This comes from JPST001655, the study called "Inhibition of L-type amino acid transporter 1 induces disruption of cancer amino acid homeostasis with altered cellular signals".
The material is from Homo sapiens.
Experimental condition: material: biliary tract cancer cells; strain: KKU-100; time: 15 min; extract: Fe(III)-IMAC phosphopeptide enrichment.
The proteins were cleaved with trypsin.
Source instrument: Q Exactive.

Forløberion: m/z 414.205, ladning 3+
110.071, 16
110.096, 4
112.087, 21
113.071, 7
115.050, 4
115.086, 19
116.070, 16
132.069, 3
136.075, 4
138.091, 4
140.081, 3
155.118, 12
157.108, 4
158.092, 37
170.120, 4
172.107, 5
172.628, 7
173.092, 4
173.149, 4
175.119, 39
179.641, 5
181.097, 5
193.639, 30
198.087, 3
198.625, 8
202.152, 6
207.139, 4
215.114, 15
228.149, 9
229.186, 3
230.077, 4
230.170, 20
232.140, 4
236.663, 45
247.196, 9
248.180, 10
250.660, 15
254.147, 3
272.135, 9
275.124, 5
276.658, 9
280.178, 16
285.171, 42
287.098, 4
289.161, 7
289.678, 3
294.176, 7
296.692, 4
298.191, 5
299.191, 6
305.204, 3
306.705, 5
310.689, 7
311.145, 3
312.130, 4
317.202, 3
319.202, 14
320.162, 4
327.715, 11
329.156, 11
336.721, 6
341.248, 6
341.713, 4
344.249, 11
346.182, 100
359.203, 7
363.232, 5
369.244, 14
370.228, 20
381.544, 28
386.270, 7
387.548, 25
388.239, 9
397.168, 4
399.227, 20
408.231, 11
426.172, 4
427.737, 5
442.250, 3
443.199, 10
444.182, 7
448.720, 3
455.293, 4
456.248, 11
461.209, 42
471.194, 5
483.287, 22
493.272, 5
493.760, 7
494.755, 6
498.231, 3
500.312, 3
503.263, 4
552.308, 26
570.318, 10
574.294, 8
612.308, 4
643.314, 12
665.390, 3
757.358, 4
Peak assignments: y1 +R = 175.119 | y2 +G = 232.140 | y3 +G = 289.161 | y4 +G = 346.182 | y5 +D = 461.209 | y6 +L = 574.294 | b1 +(+229.16)-R = 386.270 | b1²⁺ = 193.639 | b2 +N = 500.312 | b2²⁺ = 250.660 | y1-H2O = 157.108 | y1-NH3 = 158.092 | y2-NH3 = 215.114 | y3-NH3 = 272.135 | y4-NH3 = 329.156 | y5-H2O = 443.199 | y5-NH3 = 444.182 | y7-H3PO4 = 643.314 | y8-H3PO4 = 757.358 | b2-NH3 = 483.287 | b3-H3PO4²⁺ = 285.171 | b4-H3PO4²⁺ = 341.713 | b5-H3PO4²⁺ = 399.227 | b6-H3PO4²⁺ = 427.737 | b7-H3PO4²⁺ = 456.248 | precursor-H3PO4³⁺ = 381.544 | internal-GG = 115.050 | internal-DGG = 230.077 | internal-DGGG = 287.098 | imm. R-NH3 = 112.087 | cleaved tag = 230.170
Hits:
- (+229.16)-RNS(+79.97)LDGGGR	99%
Mods: a TMT 6/10/11-plex tag on the N-terminus and phosphorylation on S3 | Bond coverage: 8 of 8 | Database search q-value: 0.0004 | Protein: Kinesin-like protein KIF1C (KIF1C, O43896) | Position in protein: 1031-1039 | Organism: Homo sapiens | Observed mass: 1239.593 Da